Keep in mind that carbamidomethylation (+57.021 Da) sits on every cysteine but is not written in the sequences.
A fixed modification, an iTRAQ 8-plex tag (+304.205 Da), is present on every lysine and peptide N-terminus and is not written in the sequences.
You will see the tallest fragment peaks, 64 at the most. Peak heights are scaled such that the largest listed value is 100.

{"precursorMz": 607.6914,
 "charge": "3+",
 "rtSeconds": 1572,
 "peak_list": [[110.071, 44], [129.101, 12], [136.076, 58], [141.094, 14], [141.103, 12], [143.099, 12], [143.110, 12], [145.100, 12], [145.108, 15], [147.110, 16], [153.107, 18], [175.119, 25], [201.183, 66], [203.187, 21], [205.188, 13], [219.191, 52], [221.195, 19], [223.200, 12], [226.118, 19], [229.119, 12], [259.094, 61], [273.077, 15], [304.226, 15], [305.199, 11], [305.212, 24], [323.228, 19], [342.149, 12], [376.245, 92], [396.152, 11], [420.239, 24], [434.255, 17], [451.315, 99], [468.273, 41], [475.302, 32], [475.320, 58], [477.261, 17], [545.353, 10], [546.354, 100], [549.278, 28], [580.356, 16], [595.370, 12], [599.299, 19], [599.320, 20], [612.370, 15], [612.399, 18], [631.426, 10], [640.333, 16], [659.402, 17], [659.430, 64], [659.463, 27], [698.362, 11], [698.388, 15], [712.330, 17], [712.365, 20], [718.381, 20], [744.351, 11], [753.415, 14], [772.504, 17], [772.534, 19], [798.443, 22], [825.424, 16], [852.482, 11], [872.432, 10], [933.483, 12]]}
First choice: AVALIVGDNNVK
Assignment confidence: 99%
Molecular formula: C67[13C]14H141N21[15N]2O23 | Intensity explained: 29% | Bond coverage: 6 of 11 | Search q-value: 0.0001
Marked peaks: 305.21 (tag ion), 376.25 (b1), 451.32 (y1), 475.32 (b2), 546.35 (b3), 659.43 (b4), 772.53 (b5), 933.48 (y6-17)

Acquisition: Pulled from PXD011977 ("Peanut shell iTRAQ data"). The origin of the sample is Arachis hypogaea. Sample details: run type: fraction series; material: shell; extract: high-pH reversed-phase peptide fraction; itraq channels: mixed treatment conditions. Cleaved with trypsin. For these measurements the instrument was TripleTOF 5600.